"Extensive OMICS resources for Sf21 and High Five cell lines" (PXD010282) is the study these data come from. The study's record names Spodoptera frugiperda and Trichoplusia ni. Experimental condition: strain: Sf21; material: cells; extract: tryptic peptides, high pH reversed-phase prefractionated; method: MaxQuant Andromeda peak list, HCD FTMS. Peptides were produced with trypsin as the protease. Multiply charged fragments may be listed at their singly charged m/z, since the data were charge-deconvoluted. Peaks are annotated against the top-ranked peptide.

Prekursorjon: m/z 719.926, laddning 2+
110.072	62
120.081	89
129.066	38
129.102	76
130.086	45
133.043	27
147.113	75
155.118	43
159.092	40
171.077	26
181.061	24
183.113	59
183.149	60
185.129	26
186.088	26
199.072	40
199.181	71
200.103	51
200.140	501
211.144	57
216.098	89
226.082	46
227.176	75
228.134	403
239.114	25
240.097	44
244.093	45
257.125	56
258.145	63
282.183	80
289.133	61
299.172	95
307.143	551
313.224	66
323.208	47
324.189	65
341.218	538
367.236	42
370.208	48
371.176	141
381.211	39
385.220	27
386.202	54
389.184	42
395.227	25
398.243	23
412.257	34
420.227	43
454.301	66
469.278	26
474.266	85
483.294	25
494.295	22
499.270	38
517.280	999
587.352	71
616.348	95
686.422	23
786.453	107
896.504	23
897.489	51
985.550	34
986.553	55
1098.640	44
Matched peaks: 147.113 y1 | 307.143 y2 | 420.227 y3 | 517.280 y4 | 616.348 y5 | 786.453 y7 | 985.550 y9 | 1098.640 y10 | 228.134 b2 | 341.218 b3 | 454.301 b4 | 129.102 y1-18 | 130.086 y1-17 | 289.133 y2-18 | 499.270 y4-18 | 385.220 y7-17^2 | 897.489 y8-17 | 323.208 b3-18 | 324.189 b3-17 | 200.140 a2 | 313.224 a3 | 183.149 PI-28 internal | 185.129 LA internal | 186.088 QG internal | 199.181 LL-28 internal | 200.103 AQ internal | 211.144 PI internal | 227.176 LL internal | 257.125 AQG internal | 299.172 QGL internal | 367.236 GLVP internal | 370.208 LAQG internal | 371.176 PIC[Carbamidomethyl] internal | 398.243 QGLV internal | 133.043 imm(C(cam))
Proposed peptide: NLLLAQGLVPIC[Carbamidomethyl]K
Reliability: 99%
Other candidates: nothing close
Mods: carbamidomethylation on C12; Formula: C65H115N17O17S; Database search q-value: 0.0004; Order not shown by the fragments: N1-L2, A5-Q6, G7-L8